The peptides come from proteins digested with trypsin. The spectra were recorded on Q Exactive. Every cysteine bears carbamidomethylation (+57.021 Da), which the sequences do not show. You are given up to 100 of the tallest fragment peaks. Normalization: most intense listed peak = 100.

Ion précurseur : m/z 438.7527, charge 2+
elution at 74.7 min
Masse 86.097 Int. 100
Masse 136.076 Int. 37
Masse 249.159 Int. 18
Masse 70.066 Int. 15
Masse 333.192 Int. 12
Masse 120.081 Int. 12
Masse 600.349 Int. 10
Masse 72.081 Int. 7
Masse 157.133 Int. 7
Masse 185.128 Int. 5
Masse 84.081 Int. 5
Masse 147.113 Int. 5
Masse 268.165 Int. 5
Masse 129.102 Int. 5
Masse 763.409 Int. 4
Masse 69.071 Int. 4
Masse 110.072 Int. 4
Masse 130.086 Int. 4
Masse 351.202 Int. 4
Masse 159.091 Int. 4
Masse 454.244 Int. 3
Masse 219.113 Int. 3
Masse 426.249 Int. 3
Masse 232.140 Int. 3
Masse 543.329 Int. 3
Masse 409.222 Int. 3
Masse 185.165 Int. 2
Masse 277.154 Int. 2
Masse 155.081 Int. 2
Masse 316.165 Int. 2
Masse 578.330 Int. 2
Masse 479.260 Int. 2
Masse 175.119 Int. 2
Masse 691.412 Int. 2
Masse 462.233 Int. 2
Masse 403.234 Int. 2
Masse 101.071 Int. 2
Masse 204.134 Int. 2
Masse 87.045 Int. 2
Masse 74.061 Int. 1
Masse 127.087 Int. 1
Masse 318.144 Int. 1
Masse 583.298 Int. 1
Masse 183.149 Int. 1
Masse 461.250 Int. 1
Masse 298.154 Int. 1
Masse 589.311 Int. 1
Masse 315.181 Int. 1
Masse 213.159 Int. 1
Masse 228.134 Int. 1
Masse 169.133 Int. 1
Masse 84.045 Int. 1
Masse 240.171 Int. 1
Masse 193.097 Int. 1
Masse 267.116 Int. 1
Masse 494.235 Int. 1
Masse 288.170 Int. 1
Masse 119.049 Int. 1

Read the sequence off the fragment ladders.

A precursor at m/z 438.7527 with charge 2+ means a neutral mass of 875.491 Da.

y series, reading in from the C-terminus, initial value water plus a proton (19.018):
y1 147.113: +128.095 = K
y2 333.192: +186.079 = W
y4 543.329: +210.137 = a gap that may be L/I + P (this step gives no order)
y5 600.349: +57.020 = G
y6 763.409: +163.060 = Y
Delta mass, final y ion to intact peptide (MH+): 113.09 = L/I

Sequence with mass gaps: LYG<210.137>WK. Mass does not tell L from I, so L stands for either.

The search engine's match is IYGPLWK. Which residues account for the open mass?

210.137: PL, 210.137 by calculation
Whole peptide: calculated 875.491 Da, measured 875.491.

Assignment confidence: 98%
Assigned peaks: 147.113 y1; 333.192 y2; 543.329 y4; 600.349 y5; 763.409 y6; 277.154 b2; 129.102 y1-H2O; 130.086 y1-NH3; 315.181 y2-H2O; 316.165 b3-H2O; 249.159 a2; 127.087 internal-GP-CO; 155.081 internal-GP; 268.165 internal-GPL; 318.144 internal-YGP; 454.244 internal-GPLW; 70.066 P immonium; 84.081 K-NH3 immonium; 86.097 L/I immonium; 136.076 Y immonium; 159.091 W immonium
Likely interfering peptide: LALVQFGK, charge 2, m/z 438.27; its peaks: 185.128 b2; 204.134 y2; 351.202 y3; 479.260 y4; 578.330 y5; 691.412 y6